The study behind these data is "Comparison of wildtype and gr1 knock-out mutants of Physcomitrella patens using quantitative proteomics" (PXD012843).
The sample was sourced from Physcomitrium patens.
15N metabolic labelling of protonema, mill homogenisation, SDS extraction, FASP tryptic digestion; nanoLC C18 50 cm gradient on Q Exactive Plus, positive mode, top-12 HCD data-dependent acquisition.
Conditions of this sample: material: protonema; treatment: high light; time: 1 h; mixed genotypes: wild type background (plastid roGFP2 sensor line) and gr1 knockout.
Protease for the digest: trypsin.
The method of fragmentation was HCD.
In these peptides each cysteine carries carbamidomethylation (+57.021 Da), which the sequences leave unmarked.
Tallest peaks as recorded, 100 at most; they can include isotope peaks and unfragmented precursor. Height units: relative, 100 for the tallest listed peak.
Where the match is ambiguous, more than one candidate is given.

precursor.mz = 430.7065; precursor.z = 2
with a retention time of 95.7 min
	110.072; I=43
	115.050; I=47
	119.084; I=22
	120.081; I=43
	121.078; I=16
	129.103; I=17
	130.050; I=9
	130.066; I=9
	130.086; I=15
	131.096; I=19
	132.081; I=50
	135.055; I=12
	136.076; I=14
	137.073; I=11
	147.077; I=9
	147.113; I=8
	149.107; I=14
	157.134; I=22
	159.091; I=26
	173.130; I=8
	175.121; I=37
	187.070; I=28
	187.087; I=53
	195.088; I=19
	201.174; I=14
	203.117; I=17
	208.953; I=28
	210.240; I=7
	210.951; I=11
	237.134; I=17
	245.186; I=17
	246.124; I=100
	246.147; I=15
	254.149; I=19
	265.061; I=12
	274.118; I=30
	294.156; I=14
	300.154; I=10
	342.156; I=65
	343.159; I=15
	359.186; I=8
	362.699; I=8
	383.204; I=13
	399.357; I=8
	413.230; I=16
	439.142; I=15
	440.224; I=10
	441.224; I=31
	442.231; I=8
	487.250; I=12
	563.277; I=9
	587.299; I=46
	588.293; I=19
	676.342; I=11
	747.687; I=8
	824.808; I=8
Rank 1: SWFGHVQ
How sure: 95%
Could also be: none
PTMs: none
Precursor mass error: +0.9 ppm
Share of listed intensity explained: 41%
Bonds covered: 5 of 6
Source protein: Aspartate aminotransferase (LOC112290797, A9TG09)
Location: 20-26
Protein's organism: Physcomitrium patens
Neutral mass: 859.398 Da
Peaks accounted for: [(147.077, "y1 +Q"), (246.147, "y2 +V"), (383.204, "y3 +H"), (440.224, "y4 +G"), (587.299, "y5 +F"), (294.156, "y5^2+"), (274.118, "b2 +SW"), (130.050, "y1-NH3"), (246.124, "a2"), (342.156, "int FGH"), (441.224, "int FGHV"), (110.072, "H immonium"), (120.081, "F immonium"), (159.091, "W immonium"), (343.159, "int FGH isotope"), (442.231, "int FGHV isotope")]